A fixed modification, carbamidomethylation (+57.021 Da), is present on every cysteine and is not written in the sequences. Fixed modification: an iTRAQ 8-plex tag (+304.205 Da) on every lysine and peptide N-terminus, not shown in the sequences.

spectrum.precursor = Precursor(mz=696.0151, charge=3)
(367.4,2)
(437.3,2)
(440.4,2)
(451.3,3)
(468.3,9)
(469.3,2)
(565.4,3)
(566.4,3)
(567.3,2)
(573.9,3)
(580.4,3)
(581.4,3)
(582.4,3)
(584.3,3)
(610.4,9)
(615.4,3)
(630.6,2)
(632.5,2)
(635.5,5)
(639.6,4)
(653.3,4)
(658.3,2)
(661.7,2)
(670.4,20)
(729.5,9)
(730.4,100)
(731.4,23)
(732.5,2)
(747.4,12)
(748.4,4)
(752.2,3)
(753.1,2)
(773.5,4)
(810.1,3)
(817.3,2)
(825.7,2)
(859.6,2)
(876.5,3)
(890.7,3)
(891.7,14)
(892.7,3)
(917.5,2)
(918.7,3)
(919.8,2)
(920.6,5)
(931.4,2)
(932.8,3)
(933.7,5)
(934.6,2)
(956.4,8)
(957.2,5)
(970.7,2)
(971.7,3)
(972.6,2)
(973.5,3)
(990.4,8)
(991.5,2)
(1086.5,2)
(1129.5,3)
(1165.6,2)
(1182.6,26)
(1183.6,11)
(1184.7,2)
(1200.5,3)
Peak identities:
ion	m/z
y3	437.3
y4	584.3
y5	747.4
y6	876.5
y7	990.4
y8 2+	573.9
y9 2+	630.6
y12 2+	810.1
b1	468.3
b2	615.4
b3	730.4
b10 2+	825.7
b12 2+	956.4
y5-H2O	729.5
y7-NH3	973.5
y8-NH3	1129.5
a1	440.4
b1 iso1	469.3
b3 iso1	731.4
y5 iso1	748.4
y7 iso1	991.5
Proposed peptide: YFDPLRNEYFFDR (prob. 0.99)
Elemental formula: C92[13C]7H136N23[15N]O26 | Calculated monoisotopic mass: 2085.0263 Da | Precursor error: -1.3 ppm | Share of listed intensity explained: 53% | Backbone bonds with an ion: 11 of 12 | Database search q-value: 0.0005 | Observed mass: 2085.023 Da | Order taken from the database: F11-D12

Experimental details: Sample species: Rattus rattus. Sample conditions: material: INS-1E insulinoma cells; strain: INS-1E. The sample was digested using trypsin. Precursors were fragmented using CID; instrument: LTQ Orbitrap Velos. Expect fragment mass errors of up to 0.5 m/z.